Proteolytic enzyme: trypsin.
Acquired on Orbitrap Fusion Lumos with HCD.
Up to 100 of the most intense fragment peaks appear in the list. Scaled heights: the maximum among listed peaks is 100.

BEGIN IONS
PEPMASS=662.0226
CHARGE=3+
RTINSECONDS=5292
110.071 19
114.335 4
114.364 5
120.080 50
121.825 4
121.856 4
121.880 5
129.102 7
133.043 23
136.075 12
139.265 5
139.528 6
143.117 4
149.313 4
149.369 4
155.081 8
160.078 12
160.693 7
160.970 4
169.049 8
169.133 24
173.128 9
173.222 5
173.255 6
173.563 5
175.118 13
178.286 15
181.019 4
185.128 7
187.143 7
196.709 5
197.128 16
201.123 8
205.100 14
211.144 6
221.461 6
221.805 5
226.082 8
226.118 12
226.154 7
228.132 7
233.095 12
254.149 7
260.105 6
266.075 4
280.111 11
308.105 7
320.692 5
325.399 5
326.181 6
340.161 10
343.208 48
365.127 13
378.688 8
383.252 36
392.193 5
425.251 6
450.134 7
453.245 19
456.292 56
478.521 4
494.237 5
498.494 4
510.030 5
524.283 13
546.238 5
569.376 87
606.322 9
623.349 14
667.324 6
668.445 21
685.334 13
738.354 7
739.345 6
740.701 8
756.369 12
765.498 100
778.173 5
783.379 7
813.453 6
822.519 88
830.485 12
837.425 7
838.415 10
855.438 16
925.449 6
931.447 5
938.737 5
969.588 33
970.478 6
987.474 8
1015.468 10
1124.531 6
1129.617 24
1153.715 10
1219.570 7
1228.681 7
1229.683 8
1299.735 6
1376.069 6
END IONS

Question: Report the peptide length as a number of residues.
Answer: Residue count: 18.

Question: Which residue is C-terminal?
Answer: That is arginine (R).

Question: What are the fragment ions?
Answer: 175.118 = y1+ | 343.208 = y3+ | 456.292 = y4+ | 569.376 = y5+ | 668.445 = y6+ | 765.498 = y7+ | 383.252 = y7++ | 822.519 = y8+ | 969.588 = y9+ | 1129.617 = y10+ | 1228.681 = y11+ | 233.095 = b2+ | 685.334 = b6+ | 756.369 = b7+ | 855.438 = b8+ | 1015.468 = b9+ | 326.181 = y3-NH3+ | 667.324 = b6-H2O+ | 738.354 = b7-H2O+ | 739.345 = b7-NH3+ | 837.425 = b8-H2O+ | 838.415 = b8-NH3+ | 205.100 = a2+ | 987.474 = a9+ | 155.081 = internal GP | 169.133 = internal PV-CO | 185.128 = internal LA | 197.128 = internal PV | 211.144 = internal LP | 226.118 = internal PQ | 228.132 = internal NL | 254.149 = internal GPV | 260.105 = internal VC[Carbamidomethyl] | 280.111 = internal C[Carbamidomethyl]F-CO | 308.105 = internal C[Carbamidomethyl]F | 340.161 = internal PQN | 365.127 = internal C[Carbamidomethyl]FG | 453.245 = internal PQNL | 524.283 = internal PQNLA | 623.349 = internal PQNLAV | 120.080 = F immonium | 133.043 = C(cam) immonium | 1229.683 = y11+ iso1

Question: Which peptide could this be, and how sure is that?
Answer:
#1 MTPQNLAVC[Carbamidomethyl]FGPVLLPAR - high

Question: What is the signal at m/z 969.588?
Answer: That's y9+ at m/z 969.588, in other words the last 9 residues (FGPVLLPAR), charge 1+.

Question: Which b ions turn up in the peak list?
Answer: b2, b6, b7, b8 and b9.

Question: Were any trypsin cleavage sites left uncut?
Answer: None.